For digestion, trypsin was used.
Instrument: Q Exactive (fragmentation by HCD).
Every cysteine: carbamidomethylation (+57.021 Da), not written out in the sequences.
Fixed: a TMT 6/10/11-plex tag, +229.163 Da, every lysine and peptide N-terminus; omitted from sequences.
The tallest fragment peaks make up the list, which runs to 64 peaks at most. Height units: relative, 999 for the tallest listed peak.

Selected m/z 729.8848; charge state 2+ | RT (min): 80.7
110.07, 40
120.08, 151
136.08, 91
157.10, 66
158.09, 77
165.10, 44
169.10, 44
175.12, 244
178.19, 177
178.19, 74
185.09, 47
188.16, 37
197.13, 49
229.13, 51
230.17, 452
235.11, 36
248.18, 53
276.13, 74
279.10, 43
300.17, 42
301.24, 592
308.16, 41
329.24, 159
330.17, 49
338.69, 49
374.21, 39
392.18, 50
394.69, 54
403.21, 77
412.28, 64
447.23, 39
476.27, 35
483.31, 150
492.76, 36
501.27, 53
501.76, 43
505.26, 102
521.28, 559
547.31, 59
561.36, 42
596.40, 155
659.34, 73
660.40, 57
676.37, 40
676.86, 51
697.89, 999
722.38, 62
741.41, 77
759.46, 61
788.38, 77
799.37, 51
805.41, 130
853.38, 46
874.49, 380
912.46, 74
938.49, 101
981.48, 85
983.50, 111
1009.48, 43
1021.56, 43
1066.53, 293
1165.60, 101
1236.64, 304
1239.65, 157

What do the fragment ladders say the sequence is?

Precursor: m/z 729.8848; charge: 2+; neutral mass: 1457.755 Da.

Reading the y ions from the C-terminus, with water plus a proton (19.018) as the start:
y1 175.12: +156.10 = R
y3 374.21: +199.09 = a gap that could be A + Q
y4 521.28: +147.07 = F
y6 799.37: +278.09 = a gap that could be D + Y, or F + M, or M + M(+15.99)
y7 912.46: +113.09 = L/I
y8 983.50: +71.04 = A
From the final y ion to the full peptide (MH+): 475.26 = a gap that could be M(+15.99) + V, after taking off the terminal +229.16

Start at 1.007 (a proton) and follow the b series from the N-terminus:
b1 329.24: +328.23 = V with the terminal +229.16
b2 476.27: +147.03 = M(+15.99)
b3 547.31: +71.04 = A
b4 660.40: +113.09 = L/I
b6 938.49: +278.09 = a gap that could be D + Y, or F + M, or M + M(+15.99)

Partial sequence: VM(+15.99)AL[278.09]F[199.09]R. L stands for leucine or isoleucine, which have the same mass.

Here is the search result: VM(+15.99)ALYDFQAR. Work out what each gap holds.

YD weighs 278.090, for the gap of 278.09.
QA weighs 199.096, for the gap of 199.09.
The whole peptide comes to 1457.754 Da, against 1457.755 measured.

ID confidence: 0.99
Interpreted peaks:
175.12,y1 +R
374.21,y3 +QA
521.28,y4 +F
799.37,y6 +YD
912.46,y7 +L
983.50,y8 +A
329.24,b1 +V
476.27,b2 +M(+15.99)
547.31,b3 +A
660.40,b4 +L
938.49,b6 +YD
158.09,y1-NH3
229.13,y2-NH3
1066.53,y9-CH4SO
412.28,b2-CH4SO
483.31,b3-CH4SO
596.40,b4-CH4SO
759.46,b5-CH4SO
874.49,b6-CH4SO
1021.56,b7-CH4SO
301.24,a1
697.89,precursor-CH4SO++
392.18,internal LYD
120.08,imm(F)
136.08,imm(Y)
230.17,whole tag